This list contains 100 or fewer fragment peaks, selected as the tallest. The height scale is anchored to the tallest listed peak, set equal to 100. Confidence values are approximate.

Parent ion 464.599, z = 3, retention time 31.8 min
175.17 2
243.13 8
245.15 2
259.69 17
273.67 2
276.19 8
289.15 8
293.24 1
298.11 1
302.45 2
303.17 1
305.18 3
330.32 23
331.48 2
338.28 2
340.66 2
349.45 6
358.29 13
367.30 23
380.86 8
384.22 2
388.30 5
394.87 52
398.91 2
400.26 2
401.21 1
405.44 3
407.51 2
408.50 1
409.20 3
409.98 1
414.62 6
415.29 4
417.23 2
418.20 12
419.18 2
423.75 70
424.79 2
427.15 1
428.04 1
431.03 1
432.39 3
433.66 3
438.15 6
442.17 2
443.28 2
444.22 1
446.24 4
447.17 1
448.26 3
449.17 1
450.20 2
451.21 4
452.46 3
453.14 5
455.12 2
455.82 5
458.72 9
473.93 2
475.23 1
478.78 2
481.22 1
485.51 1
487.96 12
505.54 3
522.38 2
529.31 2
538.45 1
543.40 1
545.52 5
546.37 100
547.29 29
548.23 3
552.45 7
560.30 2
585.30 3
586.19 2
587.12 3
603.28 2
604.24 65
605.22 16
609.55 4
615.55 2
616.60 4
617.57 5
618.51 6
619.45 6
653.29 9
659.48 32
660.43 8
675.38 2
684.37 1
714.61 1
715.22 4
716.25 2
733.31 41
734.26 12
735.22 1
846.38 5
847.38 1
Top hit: K(+304.21)LLEGEENR
Confidence in the match: fairly high
Molecular formula: C53[13C]7H103N15[15N]2O20
Theoretical neutral mass: 1390.7741 Da
Share of listed intensity explained: 66%
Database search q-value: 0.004
Identified fragments: y1 at 175.17, y2 at 289.15, y3 at 418.20, y5 at 604.24, y6 at 733.31, y6^2+ at 367.30, y7 at 846.38, b2 at 546.37, b3 at 659.48, b3^2+ at 330.32, b4^2+ at 394.87, b6^2+ at 487.96, b7^2+ at 552.45, y6-H2O^2+ at 358.29, y7^2+ or b5^2+ at 423.75, precursor-H2O^3+ at 458.72, y3 iso1 at 419.18, y5 iso1 at 605.22, b3 iso1 at 660.43, y6 iso1 at 734.26, y7 iso1 at 847.38

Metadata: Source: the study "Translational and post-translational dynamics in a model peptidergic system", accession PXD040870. The origin of the sample is Rattus norvegicus. Sample details: strain: Sprague Dawley; material: supraoptic nucleus (neuronal cell bodies); group: treatments mixed within TMT plex: control and 48 h water deprivation; fraction: 12. For digestion, trypsin was used. Mass spectrometer: Orbitrap Fusion Lumos. Fragmentation method: CID. The fragment scans are low resolution (about ±0.5 m/z).